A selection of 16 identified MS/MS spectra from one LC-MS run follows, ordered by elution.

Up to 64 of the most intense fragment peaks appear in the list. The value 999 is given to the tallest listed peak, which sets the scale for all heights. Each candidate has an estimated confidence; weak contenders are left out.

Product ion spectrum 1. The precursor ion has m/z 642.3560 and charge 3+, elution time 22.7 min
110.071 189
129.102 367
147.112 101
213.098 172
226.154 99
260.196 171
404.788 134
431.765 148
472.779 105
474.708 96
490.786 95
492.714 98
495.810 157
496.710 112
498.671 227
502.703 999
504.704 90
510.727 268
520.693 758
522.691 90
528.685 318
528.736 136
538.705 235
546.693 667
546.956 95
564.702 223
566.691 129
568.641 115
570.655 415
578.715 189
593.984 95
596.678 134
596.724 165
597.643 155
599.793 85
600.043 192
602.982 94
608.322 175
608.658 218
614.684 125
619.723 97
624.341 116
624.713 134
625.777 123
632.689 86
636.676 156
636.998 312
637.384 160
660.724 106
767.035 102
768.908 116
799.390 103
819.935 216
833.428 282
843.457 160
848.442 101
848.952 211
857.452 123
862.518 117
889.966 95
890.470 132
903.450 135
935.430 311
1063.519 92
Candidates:
1) PRKPSAPKKGDSSAEELK - highly likely
Formula: C82H141N25O28
Source protein: Large ribosomal subunit protein eL13 (RPL13, P26373)
Position in protein: 128-145
Taxon: Homo sapiens
Neutral mass: 1924.046 Da
Annotation: 129.102: y1-H2O, 147.112: y1, 260.196: y2, 431.765: b8++, 495.810: b9++, 636.676: precursor-NH3+++, 637.384: b6, 768.908: b15++, 833.428: b16++, 862.518: b8, 889.966: b17++, 890.470: b17++ M+1, 935.430: y9, 1063.519: y10

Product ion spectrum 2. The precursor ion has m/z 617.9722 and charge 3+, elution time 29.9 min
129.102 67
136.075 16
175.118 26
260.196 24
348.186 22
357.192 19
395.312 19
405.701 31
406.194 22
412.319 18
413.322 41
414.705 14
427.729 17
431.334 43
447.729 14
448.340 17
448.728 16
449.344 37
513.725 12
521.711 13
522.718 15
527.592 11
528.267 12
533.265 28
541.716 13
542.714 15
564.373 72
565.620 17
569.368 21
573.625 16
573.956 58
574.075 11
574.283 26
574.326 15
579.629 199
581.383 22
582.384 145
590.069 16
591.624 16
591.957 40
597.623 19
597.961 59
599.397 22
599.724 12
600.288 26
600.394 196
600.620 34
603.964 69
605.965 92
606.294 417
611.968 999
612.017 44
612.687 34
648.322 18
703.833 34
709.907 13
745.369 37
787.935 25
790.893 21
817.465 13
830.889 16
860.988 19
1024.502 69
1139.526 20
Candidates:
1) DRRERDYTNLPSSSR - highly likely
Formula: C74H122N28O28
Source protein: Macrophage colony-stimulating factor 1 receptor (CSF1R, P07333)
Position in protein: 917-931
Taxon: Homo sapiens
Neutral mass: 1850.895 Da
Annotation: 136.075: immonium Y, 175.118: y1, 348.186: b5-H2O++, 357.192: b5++, 405.701: b6-H2O++, 406.194: b6-NH3++, 414.705: b6++, 527.592: y13+++, 533.265: y5, 579.629: y14+++, 611.968: precursor-H2O+++, 648.322: y11++, 703.833: y12-H2O++, 790.893: y13++, 830.889: b14-NH3++, 1024.502: y9, 1139.526: y10

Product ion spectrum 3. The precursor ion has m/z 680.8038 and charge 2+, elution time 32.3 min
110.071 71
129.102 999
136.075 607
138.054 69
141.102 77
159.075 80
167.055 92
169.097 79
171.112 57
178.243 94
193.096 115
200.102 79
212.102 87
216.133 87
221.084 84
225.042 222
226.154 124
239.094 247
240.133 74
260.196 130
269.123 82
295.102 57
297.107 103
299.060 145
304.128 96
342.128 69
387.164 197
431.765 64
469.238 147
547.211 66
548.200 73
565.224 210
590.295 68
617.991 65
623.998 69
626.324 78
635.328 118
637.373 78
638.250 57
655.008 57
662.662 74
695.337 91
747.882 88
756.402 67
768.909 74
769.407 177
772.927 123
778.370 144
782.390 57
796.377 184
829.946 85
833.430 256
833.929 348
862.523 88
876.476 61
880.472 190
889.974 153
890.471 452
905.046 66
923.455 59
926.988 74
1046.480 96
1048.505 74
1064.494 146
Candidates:
1) GTYSKASTPNGYD - highly likely
Formula: C58H85N15O23
Source protein: Fibrinogen gamma chain (FGG, P02679)
Position in protein: 378-390
Taxon: Homo sapiens
Neutral mass: 1359.593 Da
Annotation: 136.075: immonium Y, 159.075: b2, 269.123: internal-PNG, 297.107: y2, 304.128: b3-H2O, 547.211: y5-H2O, 548.200: y5-NH3, 565.224: y5, 590.295: b6-H2O, 695.337: b7, 778.370: b8-H2O, 796.377: b8, 1046.480: b11-H2O, 1064.494: b11

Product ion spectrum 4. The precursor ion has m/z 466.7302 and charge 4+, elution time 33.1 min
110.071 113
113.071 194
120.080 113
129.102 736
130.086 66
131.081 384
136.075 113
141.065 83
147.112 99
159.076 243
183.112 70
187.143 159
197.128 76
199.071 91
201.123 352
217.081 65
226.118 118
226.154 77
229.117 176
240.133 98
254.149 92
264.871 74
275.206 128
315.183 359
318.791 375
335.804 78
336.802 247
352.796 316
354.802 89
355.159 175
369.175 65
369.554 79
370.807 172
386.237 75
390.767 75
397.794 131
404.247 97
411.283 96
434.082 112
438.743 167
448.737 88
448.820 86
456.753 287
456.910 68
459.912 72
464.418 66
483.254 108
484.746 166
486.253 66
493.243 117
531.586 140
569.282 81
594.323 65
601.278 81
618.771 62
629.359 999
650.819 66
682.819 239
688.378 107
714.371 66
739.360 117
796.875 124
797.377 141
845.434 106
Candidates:
1) GTLDIKEDM[+15.9949]SEPQEKK - almost certain
Formula: C77H130N20O31S
Source protein: SPARC-like protein 1 (SPARCL1, Q14515)
Position in protein: 118-133
Taxon: Homo sapiens
Neutral mass: 1862.892 Da
Annotation: 129.102: y1-H2O, 130.086: y1-NH3, 131.081: a2, 141.065: b2-H2O, 147.112: y1, 159.076: b2, 254.149: b3-H2O, 275.206: y2, 315.183: y5++, 355.159: internal-EPQ, 369.175: b4-H2O, 386.237: y3-H2O, 404.247: y3, 483.254: internal-PQEK, 486.253: internal-DIKE, 493.243: y12+++, 531.586: y13+++, 569.282: y14+++, 618.771: y10++, 629.359: y5, 650.819: y11-CH4SO++, 682.819: y11++, 739.360: y12++, 796.875: y13++, 797.377: y13++ M+1, 845.434: y7

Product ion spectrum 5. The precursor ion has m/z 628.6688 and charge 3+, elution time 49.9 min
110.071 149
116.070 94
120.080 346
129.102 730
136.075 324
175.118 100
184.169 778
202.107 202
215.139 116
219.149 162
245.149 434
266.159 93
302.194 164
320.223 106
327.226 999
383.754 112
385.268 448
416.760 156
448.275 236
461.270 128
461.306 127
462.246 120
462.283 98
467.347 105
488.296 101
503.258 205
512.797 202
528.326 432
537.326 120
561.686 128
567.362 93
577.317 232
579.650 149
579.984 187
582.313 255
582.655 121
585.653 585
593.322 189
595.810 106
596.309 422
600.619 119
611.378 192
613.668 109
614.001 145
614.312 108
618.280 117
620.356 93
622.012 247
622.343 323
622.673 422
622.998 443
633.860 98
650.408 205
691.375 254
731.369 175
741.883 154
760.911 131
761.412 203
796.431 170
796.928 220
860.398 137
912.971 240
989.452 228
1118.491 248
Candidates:
1) RRIQLVEEELDRAQE - highly likely
Formula: C78H134N26O28
Neutral mass: 1882.985 Da
Annotation: 383.754: b6++, 448.275: b7++, 503.258: y4, 512.797: b8++, 537.326: b4-NH3, 577.317: b9++, 618.280: y5, 622.998: precursor-NH3+++, 633.860: b10++, 650.408: b5-NH3, 691.375: b11++, 731.369: y6, 760.911: b12-NH3++, 761.412: b12-NH3++ M+1, 796.431: b13-NH3++, 796.928: b13-NH3++ M+1, 989.452: y8, 1118.491: y9

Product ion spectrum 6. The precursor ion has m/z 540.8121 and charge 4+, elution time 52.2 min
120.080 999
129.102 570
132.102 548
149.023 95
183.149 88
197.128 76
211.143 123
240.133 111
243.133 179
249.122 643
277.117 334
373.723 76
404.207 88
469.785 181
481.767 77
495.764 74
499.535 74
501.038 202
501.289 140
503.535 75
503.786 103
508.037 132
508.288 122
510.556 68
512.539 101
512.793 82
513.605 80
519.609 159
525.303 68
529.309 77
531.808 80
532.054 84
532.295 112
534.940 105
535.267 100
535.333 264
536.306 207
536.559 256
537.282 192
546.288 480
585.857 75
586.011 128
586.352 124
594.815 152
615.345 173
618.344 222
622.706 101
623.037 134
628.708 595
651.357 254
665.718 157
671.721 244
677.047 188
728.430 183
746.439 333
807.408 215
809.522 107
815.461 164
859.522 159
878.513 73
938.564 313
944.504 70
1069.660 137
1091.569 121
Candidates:
1) FEKSKEQLTPLIKKAGTEL - almost certain
Formula: C98H166N24O30
Source protein: Apolipoprotein A-II (APOA2, P02652)
Position in protein: 65-83
Taxon: Homo sapiens
Neutral mass: 2159.219 Da
Annotation: 120.080: immonium F, 132.102: y1, 183.149: internal-PL-CO, 211.143: internal-PL, 243.133: y2-H2O, 249.122: a2, 277.117: b2, 373.723: y7++, 495.764: b8++, 535.333: y10++, 536.306: precursor-H2O++++, 536.559: precursor-NH3++++, 537.282: b9-H2O++, 546.288: b9++, 585.857: y11++, 586.011: y16+++, 594.815: b10++, 618.344: y6, 628.708: y17+++, 651.357: b11++, 671.721: y18+++, 677.047: b18+++, 728.430: y7-H2O, 746.439: y7, 859.522: y8, 878.513: y16++, 1069.660: y10, 1091.569: b9

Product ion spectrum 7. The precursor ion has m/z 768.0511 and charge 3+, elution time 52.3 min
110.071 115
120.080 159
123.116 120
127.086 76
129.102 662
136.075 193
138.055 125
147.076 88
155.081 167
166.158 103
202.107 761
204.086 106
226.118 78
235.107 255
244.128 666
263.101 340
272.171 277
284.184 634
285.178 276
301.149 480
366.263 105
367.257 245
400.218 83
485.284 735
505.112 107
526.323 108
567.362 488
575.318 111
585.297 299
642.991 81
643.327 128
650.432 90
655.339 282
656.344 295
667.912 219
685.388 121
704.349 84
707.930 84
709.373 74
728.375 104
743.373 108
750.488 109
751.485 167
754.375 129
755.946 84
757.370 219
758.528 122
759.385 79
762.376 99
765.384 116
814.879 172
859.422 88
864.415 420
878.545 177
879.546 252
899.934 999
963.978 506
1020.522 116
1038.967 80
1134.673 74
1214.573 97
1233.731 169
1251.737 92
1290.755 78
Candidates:
1) DFLKAVDTNRASVGQDSPEPR - highly likely
Formula: C97H156N30O35
Source protein: Plexin domain-containing protein 2 (PLXDC2, Q6UX71)
Position in protein: 70-90
Taxon: Homo sapiens
Neutral mass: 2301.131 Da
Annotation: 120.080: immonium F, 235.107: a2, 244.128: b4-NH3++, 263.101: b2, 272.171: y2, 575.318: b5, 585.297: y5, 642.991: y18+++, 643.327: y18+++ M+1, 709.373: b13++, 757.370: y14++, 762.376: precursor-NH3+++, 814.879: y15++, 859.422: b16++, 864.415: y16++, 899.934: y17++, 963.978: y18++, 1020.522: y19++
Further peaks fit a co-eluting peptide: IPQKIAVQPGTVGPQ (2+, m/z 766.94): 147.076: y1, 301.149: y3, 400.218: y4, 655.339: y7, 750.488: b7, 878.545: b8

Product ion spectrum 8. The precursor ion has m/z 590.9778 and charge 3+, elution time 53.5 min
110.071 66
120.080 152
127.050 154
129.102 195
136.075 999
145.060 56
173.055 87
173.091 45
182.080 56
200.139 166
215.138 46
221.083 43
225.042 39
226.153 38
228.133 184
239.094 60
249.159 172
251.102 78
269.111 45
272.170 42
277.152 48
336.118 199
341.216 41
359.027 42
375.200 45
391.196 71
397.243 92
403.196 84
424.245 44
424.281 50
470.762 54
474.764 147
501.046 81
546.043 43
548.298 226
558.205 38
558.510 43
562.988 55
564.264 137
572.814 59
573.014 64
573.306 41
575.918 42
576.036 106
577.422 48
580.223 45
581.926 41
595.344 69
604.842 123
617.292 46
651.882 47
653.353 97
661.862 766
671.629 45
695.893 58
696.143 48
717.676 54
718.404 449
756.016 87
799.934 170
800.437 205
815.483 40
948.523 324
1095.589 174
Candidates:
1) GDYINIFPKRKAAYD - highly likely
Formula: C82H123N21O23
Source protein: Adhesion G protein-coupled receptor L4 (ADGRL4, Q9HBW9)
Position in protein: 276-290
Taxon: Homo sapiens
Neutral mass: 1769.912 Da
Annotation: 120.080: immonium F, 136.075: immonium Y, 145.060: a2, 173.055: b2, 200.139: internal-KA, 226.153: internal-PK, 228.133: internal-IN, 249.159: internal-YI-CO, 277.152: internal-YI, 336.118: b3, 341.216: internal-INI, 375.200: internal-NIF, 391.196: internal-YIN, 474.764: y8++, 548.298: y9++, 604.842: y10++, 653.353: y11-NH3++, 661.862: y11++, 718.404: y12++, 799.934: y13++, 800.437: y13++ M+1, 948.523: y8, 1095.589: y9

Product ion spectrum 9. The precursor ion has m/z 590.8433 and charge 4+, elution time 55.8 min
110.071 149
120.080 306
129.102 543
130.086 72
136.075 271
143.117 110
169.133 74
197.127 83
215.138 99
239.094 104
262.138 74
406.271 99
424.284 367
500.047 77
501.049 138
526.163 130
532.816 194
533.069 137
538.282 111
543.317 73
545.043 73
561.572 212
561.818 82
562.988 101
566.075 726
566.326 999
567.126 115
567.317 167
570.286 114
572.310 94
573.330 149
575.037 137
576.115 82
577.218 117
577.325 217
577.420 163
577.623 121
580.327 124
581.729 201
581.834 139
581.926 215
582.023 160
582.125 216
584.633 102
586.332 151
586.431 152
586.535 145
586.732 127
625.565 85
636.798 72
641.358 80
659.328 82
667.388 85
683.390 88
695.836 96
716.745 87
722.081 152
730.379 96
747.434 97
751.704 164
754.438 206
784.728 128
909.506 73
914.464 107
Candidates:
1) VPGSQTVVVKEITIHTKLPAKD - highly likely
Formula: C106H182N28O32
Source protein: Podocalyxin (PODXL, O00592)
Position in protein: 402-423
Taxon: Homo sapiens
Neutral mass: 2359.344 Da
Annotation: 110.071: immonium H, 169.133: a2, 197.127: b2, 262.138: y2, 543.317: y5, 566.075: y21++++, 566.326: y21++++ M+1, 570.286: b6, 586.332: precursor-H2O++++, 683.390: y12++, 722.081: y20+++, 747.434: y13++, 754.438: y21+++, 909.506: y8

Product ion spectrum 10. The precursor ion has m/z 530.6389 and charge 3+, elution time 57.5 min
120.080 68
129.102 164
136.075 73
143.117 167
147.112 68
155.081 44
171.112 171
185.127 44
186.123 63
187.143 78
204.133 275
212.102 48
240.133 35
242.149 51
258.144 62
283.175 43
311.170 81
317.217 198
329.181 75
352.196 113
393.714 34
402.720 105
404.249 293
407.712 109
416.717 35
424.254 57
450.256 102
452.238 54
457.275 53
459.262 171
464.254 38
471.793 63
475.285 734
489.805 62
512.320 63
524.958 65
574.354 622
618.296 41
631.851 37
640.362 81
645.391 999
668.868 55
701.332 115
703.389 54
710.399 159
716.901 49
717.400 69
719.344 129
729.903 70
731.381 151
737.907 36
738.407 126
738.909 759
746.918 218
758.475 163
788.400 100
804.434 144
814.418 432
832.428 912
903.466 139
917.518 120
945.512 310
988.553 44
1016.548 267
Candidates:
1) IGGPRSYTIAVASLGK - almost certain
Formula: C71H120N20O21
Source protein: Alpha-galactosidase A (GLA, P06280)
Position in protein: 359-374
Taxon: Homo sapiens
Neutral mass: 1588.895 Da
Annotation: 129.102: y1-H2O, 136.075: immonium Y, 143.117: a2, 147.112: y1, 155.081: internal-GP, 171.112: b2, 185.127: internal-IA, 186.123: y2-H2O, 204.133: y2, 212.102: internal-GGP, 240.133: internal-VAS-H2O, 242.149: internal-AVA, 258.144: internal-VAS, 317.217: y3, 329.181: internal-AVAS, 404.249: y4, 407.712: b8-H2O++, 416.717: b8++, 457.275: y5-H2O, 475.285: y5, 524.958: precursor-NH3+++, 574.354: y6, 645.391: y7, 703.389: a7, 710.399: y14++, 729.903: y15-H2O++, 731.381: b7, 738.909: y15++, 758.475: y8, 804.434: a8, 814.418: b8-H2O, 832.428: b8, 917.518: a9, 945.512: b9, 988.553: a10, 1016.548: b10

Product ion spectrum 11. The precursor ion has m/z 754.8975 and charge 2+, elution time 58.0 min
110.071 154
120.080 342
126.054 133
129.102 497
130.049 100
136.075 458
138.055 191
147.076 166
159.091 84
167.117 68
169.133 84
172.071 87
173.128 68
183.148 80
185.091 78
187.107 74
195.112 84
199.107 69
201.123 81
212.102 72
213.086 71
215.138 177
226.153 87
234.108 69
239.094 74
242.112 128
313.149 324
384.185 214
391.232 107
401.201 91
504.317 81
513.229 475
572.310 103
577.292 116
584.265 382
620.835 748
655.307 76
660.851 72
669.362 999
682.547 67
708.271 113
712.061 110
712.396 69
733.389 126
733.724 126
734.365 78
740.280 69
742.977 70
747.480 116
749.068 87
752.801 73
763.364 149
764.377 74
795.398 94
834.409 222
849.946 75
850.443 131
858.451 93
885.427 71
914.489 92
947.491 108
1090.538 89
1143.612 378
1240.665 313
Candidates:
1) GNPPPVIAWTKGGSQ - almost certain
Formula: C68H105N19O20
Source protein: Peroxidasin homolog (PXDN, Q92626)
Position in protein: 458-472
Taxon: Homo sapiens
Neutral mass: 1507.780 Da
Annotation: 130.049: y1-NH3, 147.076: y1, 159.091: immonium W, 172.071: b2, 234.108: y2, 391.232: internal-PPPV, 504.317: internal-PPPVI, 572.310: y11++, 577.292: y6, 620.835: y12++, 660.851: y13-NH3++, 669.362: y13++, 763.364: y7, 834.409: y8, 914.489: b9-H2O, 947.491: y9, 1143.612: y11, 1240.665: y12

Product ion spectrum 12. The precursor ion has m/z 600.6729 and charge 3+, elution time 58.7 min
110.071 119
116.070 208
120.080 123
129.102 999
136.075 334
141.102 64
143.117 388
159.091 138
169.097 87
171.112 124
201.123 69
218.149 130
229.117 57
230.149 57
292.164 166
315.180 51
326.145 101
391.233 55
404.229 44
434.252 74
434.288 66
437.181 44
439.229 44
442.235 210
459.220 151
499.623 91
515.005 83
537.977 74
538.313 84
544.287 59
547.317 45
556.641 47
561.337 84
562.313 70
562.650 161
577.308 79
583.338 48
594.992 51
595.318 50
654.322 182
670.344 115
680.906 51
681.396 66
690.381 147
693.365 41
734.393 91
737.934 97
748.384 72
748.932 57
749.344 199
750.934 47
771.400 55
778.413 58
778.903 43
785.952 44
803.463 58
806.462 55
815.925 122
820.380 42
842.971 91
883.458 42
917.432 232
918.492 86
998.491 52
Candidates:
1) STHILQWLKRVHANP - highly likely
Formula: C82H130N26O20
Source protein: Apolipoprotein B-100 (APOB, P04114)
Position in protein: 391-405
Taxon: Homo sapiens
Neutral mass: 1798.997 Da
Annotation: 110.071: immonium H, 116.070: y1, 159.091: immonium W, 326.145: b3, 439.229: b4, 537.977: y13+++, 538.313: y13+++ M+1, 594.992: precursor-NH3+++, 681.396: y11++, 737.934: y12++, 785.952: b13++, 806.462: y13++, 842.971: b14++

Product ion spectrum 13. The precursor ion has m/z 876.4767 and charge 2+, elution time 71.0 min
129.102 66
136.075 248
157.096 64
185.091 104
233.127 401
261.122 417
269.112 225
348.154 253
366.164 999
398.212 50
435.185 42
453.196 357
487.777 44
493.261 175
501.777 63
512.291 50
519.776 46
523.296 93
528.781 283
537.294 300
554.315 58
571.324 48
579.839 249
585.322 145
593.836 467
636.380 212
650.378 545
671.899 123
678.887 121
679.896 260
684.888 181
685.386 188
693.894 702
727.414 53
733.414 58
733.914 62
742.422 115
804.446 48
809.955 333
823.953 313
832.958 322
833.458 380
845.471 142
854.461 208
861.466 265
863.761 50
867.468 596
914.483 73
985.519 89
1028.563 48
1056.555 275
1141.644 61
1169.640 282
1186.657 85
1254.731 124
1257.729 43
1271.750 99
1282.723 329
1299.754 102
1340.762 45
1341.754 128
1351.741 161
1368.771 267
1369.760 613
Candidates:
1) SGPRRYTIAALLSPYS - almost certain
Formula: C79H126N22O23
Source protein: Transthyretin (TTR, P02766)
Position in protein: 120-135
Taxon: Homo sapiens
Neutral mass: 1750.939 Da
Annotation: 136.075: immonium Y, 157.096: internal-SP-CO, 185.091: internal-SP, 233.127: internal-PY-CO, 261.122: internal-PY, 269.112: y2, 348.154: y3-H2O, 366.164: y3, 398.212: b4, 435.185: y4-H2O, 453.196: y4, 493.261: b9-NH3++, 501.777: b9++, 528.781: b10-NH3++, 537.294: b10++, 554.315: b5, 585.322: b11-NH3++, 593.836: b11++, 650.378: b12++, 684.888: b13-H2O++, 685.386: b13-NH3++, 693.894: b13++, 733.414: b14-H2O++, 733.914: b14-NH3++, 742.422: b14++, 804.446: y14++, 823.953: b15++, 832.958: y15++, 833.458: y15++ M+1, 867.468: precursor-H2O++, 914.483: b8-NH3, 985.519: b9-NH3, 1056.555: b10-NH3, 1169.640: b11-NH3, 1186.657: b11, 1271.750: a12, 1282.723: b12-NH3, 1299.754: b12, 1368.771: b13-H2O, 1369.760: b13-NH3

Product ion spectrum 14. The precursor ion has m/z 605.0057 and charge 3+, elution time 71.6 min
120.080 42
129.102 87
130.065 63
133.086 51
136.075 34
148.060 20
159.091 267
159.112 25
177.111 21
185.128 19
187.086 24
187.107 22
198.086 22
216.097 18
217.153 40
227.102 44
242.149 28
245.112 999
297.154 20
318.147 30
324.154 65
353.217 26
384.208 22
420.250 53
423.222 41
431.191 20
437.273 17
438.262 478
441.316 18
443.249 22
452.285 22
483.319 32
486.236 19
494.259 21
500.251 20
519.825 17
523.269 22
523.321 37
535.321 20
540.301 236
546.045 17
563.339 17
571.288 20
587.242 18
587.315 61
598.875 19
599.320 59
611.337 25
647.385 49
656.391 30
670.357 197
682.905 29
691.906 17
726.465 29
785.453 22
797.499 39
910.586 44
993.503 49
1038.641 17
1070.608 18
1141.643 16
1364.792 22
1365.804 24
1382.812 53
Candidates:
1) KLAKWVAIQSVSAWPE - almost certain
Formula: C86H133N21O22
Source protein: Cytosolic non-specific dipeptidase (CNDP2, Q96KP4)
Position in protein: 21-36
Taxon: Homo sapiens
Neutral mass: 1811.995 Da
Annotation: 148.060: y1, 159.091: immonium W, 159.112: internal-SV-CO, 185.128: internal-LA, 187.107: internal-SV, 198.086: internal-QS-H2O, 216.097: internal-QS, 227.102: y2-H2O, 242.149: internal-IQ, 245.112: y2, 431.191: y3, 441.316: b4, 519.825: b9++, 563.339: b10++, 599.320: precursor-NH3+++, 647.385: b12-H2O++, 656.391: b12++, 682.905: b13-H2O++, 691.906: b13++, 726.465: b6, 797.499: b7, 910.586: b8, 1038.641: b9, 1364.792: b13-H2O, 1365.804: b13-H2O M+1, 1382.812: b13

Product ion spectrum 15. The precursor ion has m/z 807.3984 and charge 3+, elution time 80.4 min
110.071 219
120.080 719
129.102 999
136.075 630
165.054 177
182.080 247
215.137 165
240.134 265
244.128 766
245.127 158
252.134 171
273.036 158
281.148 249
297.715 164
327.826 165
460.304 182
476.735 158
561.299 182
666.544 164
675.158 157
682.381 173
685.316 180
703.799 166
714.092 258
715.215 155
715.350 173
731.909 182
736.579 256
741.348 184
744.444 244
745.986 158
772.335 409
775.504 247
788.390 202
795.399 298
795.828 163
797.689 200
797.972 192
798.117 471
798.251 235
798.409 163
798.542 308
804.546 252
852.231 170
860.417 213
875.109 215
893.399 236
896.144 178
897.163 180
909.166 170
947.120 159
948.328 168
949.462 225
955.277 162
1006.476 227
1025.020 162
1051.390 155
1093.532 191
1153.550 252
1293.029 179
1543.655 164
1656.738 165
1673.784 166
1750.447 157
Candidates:
1) FPYGHLSFGFM[+15.9949]QDLQQKVVY - highly likely
Formula: C115H162N26O30S
Source protein: Macrosialin (CD68, P34810)
Position in protein: 218-237
Taxon: Homo sapiens
Neutral mass: 2419.173 Da
Annotation: 110.071: immonium H, 120.080: immonium F, 136.075: immonium Y, 182.080: y1, 245.127: b2, 281.148: y2, 715.350: b6, 772.335: b13++, 949.462: b8, 1006.476: b9, 1153.550: b10, 1543.655: b13, 1656.738: b14

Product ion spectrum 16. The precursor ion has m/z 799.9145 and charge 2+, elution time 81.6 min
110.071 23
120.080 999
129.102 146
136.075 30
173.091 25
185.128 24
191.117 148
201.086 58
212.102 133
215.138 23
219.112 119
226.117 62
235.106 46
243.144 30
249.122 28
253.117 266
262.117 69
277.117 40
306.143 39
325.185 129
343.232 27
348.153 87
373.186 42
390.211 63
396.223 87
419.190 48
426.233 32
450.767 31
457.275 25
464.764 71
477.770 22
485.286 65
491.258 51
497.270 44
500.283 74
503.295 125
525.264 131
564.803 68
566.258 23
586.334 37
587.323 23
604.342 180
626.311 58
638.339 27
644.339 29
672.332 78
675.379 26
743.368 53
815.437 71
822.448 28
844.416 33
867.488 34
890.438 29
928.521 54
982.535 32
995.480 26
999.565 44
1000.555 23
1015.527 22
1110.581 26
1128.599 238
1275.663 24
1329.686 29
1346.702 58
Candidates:
1) FNKITPNLAEFAFS - almost certain
Formula: C76H111N17O21
Source protein: Alpha-1-antitrypsin (SERPINA1, P01009)
Position in protein: 47-60
Taxon: Homo sapiens
Neutral mass: 1597.814 Da
Annotation: 120.080: immonium F, 173.091: internal-AE-CO, 185.128: internal-LA, 191.117: internal-FA-CO, 201.086: internal-AE, 212.102: internal-PN, 215.138: internal-IT, 219.112: internal-FA, 235.106: y2-H2O, 243.144: internal-NK, 249.122: internal-EF-CO, 253.117: y2, 262.117: b2, 277.117: internal-EF, 306.143: y3-H2O, 325.185: internal-PNL, 343.232: internal-KIT, 348.153: internal-AEF, 373.186: b3-NH3, 390.211: b3, 396.223: internal-PNLA, 419.190: internal-AEFA, 426.233: internal-ITPN, 457.275: internal-NKIT, 464.764: b8++, 485.286: b4-H2O, 500.283: b9++, 503.295: b4, 525.264: internal-PNLAE, 564.803: b10++, 586.334: b5-H2O, 604.342: b5, 638.339: b11++, 672.332: internal-PNLAEF, 815.437: b7, 928.521: b8, 982.535: b9-NH3, 995.480: y9, 999.565: b9, 1110.581: b10-H2O, 1128.599: b10, 1275.663: b11, 1329.686: b12-NH3, 1346.702: b12

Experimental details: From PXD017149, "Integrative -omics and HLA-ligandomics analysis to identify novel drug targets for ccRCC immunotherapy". Species of origin: Homo sapiens. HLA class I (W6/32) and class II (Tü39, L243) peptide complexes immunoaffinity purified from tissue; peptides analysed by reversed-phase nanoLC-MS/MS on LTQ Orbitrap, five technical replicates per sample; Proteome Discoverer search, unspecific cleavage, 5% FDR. Experimental condition: material: tumor tissue; clinical group: clear cell renal cell carcinoma; extract: HLA class II peptides (Tü39 and L243 immunoprecipitation). No enzymatic digestion preceded the measurement of these peptides. Acquisition details: instrument LTQ Orbitrap, fragmentation HCD.